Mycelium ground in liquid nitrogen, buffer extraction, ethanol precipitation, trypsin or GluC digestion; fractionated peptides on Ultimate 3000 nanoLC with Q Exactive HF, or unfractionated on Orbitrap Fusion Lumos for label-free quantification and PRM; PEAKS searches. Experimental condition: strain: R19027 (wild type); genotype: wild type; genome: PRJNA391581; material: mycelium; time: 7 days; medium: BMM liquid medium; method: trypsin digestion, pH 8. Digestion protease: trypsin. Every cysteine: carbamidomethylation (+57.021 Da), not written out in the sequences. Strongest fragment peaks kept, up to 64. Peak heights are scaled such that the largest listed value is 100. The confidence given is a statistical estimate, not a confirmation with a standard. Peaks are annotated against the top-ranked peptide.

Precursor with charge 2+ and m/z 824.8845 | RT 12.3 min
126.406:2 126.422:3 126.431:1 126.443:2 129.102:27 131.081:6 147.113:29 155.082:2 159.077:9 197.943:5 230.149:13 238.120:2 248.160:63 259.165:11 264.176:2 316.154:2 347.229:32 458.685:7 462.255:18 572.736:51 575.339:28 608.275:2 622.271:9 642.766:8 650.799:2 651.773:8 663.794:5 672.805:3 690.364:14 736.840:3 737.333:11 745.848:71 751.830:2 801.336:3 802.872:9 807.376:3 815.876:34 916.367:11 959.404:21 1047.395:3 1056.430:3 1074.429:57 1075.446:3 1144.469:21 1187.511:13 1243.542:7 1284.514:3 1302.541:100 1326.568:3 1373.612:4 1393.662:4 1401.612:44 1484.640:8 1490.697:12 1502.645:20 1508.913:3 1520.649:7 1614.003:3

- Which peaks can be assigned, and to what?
  129.10 y1-H2O; 131.08 a2; 147.11 y1; 155.08 PG internal; 159.08 b2; 230.15 y2-H2O; 238.12 b3-H2O; 248.16 y2; 347.23 y3; 462.26 y4; 575.34 y5; 642.77 b12-H2O^2+; 651.77 b12^2+; 690.36 y6; 736.84 y13-H2O^2+; 737.33 y13-NH3^2+; 745.85 y13^2+; 751.83 b14^2+; 815.88 p-H2O^2+; 959.40 b9; 1074.43 b10; 1187.51 b11; 1284.51 b12-H2O; 1302.54 b12; 1373.61 a13; 1401.61 b13; 1484.64 b14-H2O; 1490.70 y13; 1502.65 b14

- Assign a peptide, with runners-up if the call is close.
  GTPGSCRQDDIDVTK
Assignment confidence: high

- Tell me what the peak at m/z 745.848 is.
  m/z 745.848 is y13^2+: the last 13 residues (PGSCRQDDIDVTK), charge 2+.